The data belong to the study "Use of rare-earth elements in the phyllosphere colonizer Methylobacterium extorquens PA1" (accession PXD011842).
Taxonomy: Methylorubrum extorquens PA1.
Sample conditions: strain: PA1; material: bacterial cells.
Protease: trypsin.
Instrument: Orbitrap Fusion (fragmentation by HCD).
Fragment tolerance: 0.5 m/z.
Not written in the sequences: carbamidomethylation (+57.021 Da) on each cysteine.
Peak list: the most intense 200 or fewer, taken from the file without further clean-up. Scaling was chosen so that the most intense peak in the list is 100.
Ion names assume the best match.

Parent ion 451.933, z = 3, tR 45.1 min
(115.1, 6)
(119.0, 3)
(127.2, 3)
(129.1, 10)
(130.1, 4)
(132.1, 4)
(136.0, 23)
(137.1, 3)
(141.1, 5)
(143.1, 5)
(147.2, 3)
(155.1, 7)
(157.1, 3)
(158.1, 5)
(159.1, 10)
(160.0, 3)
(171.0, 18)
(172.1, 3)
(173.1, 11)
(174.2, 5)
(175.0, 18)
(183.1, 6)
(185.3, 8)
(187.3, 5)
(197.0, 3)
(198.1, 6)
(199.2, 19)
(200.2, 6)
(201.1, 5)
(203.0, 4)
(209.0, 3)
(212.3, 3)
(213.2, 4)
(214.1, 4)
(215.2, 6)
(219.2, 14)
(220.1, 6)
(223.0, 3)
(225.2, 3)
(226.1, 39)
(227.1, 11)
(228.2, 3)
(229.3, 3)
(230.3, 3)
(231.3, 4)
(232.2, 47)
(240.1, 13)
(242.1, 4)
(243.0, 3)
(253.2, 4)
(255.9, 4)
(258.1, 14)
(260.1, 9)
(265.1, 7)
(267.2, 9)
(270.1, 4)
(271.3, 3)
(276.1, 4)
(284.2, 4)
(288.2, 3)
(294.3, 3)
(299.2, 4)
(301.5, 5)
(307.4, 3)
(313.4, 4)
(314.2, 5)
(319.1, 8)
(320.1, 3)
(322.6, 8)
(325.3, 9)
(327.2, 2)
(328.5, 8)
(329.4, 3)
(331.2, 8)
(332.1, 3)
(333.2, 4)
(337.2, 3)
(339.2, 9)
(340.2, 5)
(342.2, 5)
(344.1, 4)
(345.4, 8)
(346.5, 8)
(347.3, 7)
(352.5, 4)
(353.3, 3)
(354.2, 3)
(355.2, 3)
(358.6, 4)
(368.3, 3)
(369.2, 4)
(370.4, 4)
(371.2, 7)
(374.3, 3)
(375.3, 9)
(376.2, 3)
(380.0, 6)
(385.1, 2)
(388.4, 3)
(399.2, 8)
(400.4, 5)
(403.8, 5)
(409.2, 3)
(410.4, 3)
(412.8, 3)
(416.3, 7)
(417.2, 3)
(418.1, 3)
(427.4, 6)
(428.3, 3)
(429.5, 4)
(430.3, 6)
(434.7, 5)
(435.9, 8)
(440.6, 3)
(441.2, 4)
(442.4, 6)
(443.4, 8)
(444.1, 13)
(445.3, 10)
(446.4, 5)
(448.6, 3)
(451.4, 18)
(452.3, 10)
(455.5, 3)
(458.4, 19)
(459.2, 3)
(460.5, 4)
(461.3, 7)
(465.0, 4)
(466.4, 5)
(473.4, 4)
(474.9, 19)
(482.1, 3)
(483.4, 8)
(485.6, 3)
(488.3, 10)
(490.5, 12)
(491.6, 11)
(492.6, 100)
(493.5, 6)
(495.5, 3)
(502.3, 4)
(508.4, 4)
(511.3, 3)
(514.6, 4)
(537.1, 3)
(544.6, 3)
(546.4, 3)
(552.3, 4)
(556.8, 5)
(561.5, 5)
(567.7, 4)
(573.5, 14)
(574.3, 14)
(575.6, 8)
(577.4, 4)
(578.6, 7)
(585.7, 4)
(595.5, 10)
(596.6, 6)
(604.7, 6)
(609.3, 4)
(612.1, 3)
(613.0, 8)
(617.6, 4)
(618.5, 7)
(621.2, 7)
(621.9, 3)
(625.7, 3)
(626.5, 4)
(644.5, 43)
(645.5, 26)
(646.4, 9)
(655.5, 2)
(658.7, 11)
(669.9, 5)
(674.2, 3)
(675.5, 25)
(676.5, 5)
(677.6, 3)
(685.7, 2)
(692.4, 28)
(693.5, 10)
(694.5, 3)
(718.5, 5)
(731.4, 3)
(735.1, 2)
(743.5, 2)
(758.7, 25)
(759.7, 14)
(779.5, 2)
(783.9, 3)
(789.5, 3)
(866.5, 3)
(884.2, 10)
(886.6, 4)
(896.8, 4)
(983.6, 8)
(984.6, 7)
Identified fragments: {"175.0": "y1 +R", "574.3": "y5", "444.1": "y8^2 +QIA", "492.6": "y9^2 +P", "171.0": "b2 +LG", "258.1": "b3 +S", "240.1": "b3-H2O"}
Possible identities:
1. LGSIPQIAEAAKR: confident
Explained intensity: 13%
Bond coverage: 6 of 12
Precursor neutral mass: 1352.777 Da
Stretches of unproven order: L1-G2, Q6-A8, E9-K12